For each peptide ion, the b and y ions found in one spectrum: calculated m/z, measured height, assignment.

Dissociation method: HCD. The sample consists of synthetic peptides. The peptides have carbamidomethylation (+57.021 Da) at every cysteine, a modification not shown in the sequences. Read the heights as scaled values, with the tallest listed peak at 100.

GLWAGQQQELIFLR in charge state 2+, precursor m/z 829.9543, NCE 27
1231.679 ... 100 [y10]
435.271 ... 63 [y3]
1302.716 ... 54 [y11]
357.192 ... 50 [b3]
1046.599 ... 41 [y8]
744.902 ... 40 [y12++]
918.541 ... 30 [y7]
548.355 ... 23 [y4]
428.229 ... 22 [b4]
1174.658 ... 20 [y9]
790.482 ... 19 [y6]
661.440 ... 15 [y5]
288.203 ... 15 [y2]
175.119 ... 14 [y1]
485.251 ... 8 [b5]
651.862 ... 8 [y11++]
613.309 ... 7 [b6]
1111.553 ... 6 [b10]
1224.637 ... 6 [b11]
741.368 ... 5 [b7]
171.113 ... 4 [b2]
1488.796 ... 4 [y12]
998.469 ... 3 [b9]
801.444 ... 3 [y13++]
616.343 ... 2 [y10++]
869.426 ... 2 [b8]
587.833 ... 2 [y9++]
1484.790 ... 1 [b13]
1371.706 ... 1 [b12]
523.803 ... 1 [y8++]

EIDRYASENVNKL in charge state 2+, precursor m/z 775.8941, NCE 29
1177.548 ... 100 [b10]
260.197 ... 96 [y2]
1291.591 ... 95 [b11]
1078.480 ... 89 [b9]
374.240 ... 65 [y3]
964.437 ... 52 [b8]
748.362 ... 39 [b6]
539.744 ... 28 [b9++]
835.394 ... 19 [b7]
589.278 ... 18 [b10++]
597.317 ... 17 [y10++]
587.351 ... 17 [y5]
514.262 ... 14 [b4]
710.347 ... 13 [b12++]
473.308 ... 11 [y4]
803.426 ... 10 [y7]
711.373 ... 10 [y12++]
677.325 ... 10 [b5]
482.722 ... 6 [b8++]
1308.654 ... 5 [y11]
646.299 ... 5 [b11++]
874.463 ... 5 [y8]
716.394 ... 5 [y6]
1037.526 ... 4 [y9]
654.831 ... 4 [y11++]
1419.686 ... 2 [b12]
132.102 ... 1 [y1]
358.161 ... 1 [b3]

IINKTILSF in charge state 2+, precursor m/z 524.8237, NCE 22
822.472 ... 100 [y7]
253.118 ... 57 [y2]
796.529 ... 48 [b7]
227.175 ... 42 [b2]
166.086 ... 34 [y1]
883.561 ... 23 [b8]
935.556 ... 15 [y8]
683.445 ... 13 [b6]
442.284 ... 11 [b8++]
570.361 ... 10 [b5]
366.202 ... 7 [y3]
708.429 ... 6 [y6]
468.282 ... 5 [y8++]
341.218 ... 4 [b3]
398.768 ... 3 [b7++]
469.313 ... 3 [b4]
580.334 ... 2 [y5]
479.286 ... 2 [y4]
342.226 ... 1 [b6++]

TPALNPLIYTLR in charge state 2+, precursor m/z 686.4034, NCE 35
875.535 ... 100 [y7]
270.145 ... 76 [b3]
989.578 ... 51 [y8]
199.108 ... 45 [b2]
175.119 ... 28 [y1]
552.314 ... 19 [y4]
497.272 ... 19 [b5]
383.229 ... 19 [b4]
1102.662 ... 18 [y9]
1173.699 ... 15 [y10]
665.398 ... 14 [y5]
438.271 ... 10 [y7++]
389.251 ... 6 [y3]
778.482 ... 6 [y6]
635.880 ... 5 [y11++]
288.203 ... 4 [y2]
495.293 ... 2 [y8++]

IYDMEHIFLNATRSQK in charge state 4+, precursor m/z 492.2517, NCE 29
618.305 ... 100 [y15+++]
563.951 ... 83 [y14+++]
564.612 ... 44 [b14+++]
657.867 ... 40 [y11++]
845.422 ... 33 [y14++]
787.909 ... 31 [y13++]
804.432 ... 30 [y7]
147.113 ... 28 [y1]
722.389 ... 23 [y12++]
589.338 ... 23 [y10++]
532.796 ... 22 [y9++]
690.389 ... 19 [y6]
1064.585 ... 18 [y9]
619.352 ... 18 [y5]
525.608 ... 17 [y13+++]
438.914 ... 12 [y11+++]
402.720 ... 11 [y7++]
459.262 ... 10 [y8++]
789.324 ... 10 [b6]
917.516 ... 10 [y8]
277.155 ... 9 [b2]
846.414 ... 8 [b14++]
481.928 ... 4 [y12+++]
1049.476 ... 2 [b8]
525.242 ... 2 [b8++]
310.180 ... 2 [y5++]

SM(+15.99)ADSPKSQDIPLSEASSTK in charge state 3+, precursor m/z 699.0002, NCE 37
919.473 ... 100 [y9]
709.336 ... 69 [y7]
235.075 ... 39 [b2]
1063.436 ... 31 [b10]
822.420 ... 29 [y8]
493.262 ... 26 [y5]
460.240 ... 22 [y9++]
422.225 ... 20 [y4]
335.193 ... 12 [y3]
622.304 ... 12 [y6]
248.160 ... 11 [y2]
306.112 ... 10 [b3]
532.222 ... 7 [b10++]
147.113 ... 7 [y1]
508.171 ... 5 [b5]
421.139 ... 5 [b4]
1032.557 ... 5 [y10]
1176.520 ... 5 [b11]
1362.675 ... 4 [y13]
1147.584 ... 4 [y11]
737.348 ... 3 [b14++]
794.415 ... 3 [y15++]
820.351 ... 2 [b8]
733.319 ... 2 [b7]
930.963 ... 2 [y18++]
837.931 ... 2 [y16++]
948.409 ... 2 [b9]
1275.643 ... 2 [y12]
637.290 ... 2 [b12++]
474.708 ... 2 [b9++]
837.388 ... 1 [b16++]
924.420 ... 1 [b18++]

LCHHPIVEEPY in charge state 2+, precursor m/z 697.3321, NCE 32
279.134 ... 100 [y2]
548.240 ... 35 [b4]
1115.530 ... 30 [b9]
986.488 ... 15 [b8]
758.377 ... 11 [b6]
857.445 ... 11 [b7]
182.081 ... 11 [y1]
411.181 ... 9 [b3]
493.747 ... 8 [b8++]
379.692 ... 6 [b6++]
558.269 ... 5 [b9++]
429.226 ... 4 [b7++]
606.795 ... 4 [b10++]
645.293 ... 3 [b5]
274.122 ... 2 [b2]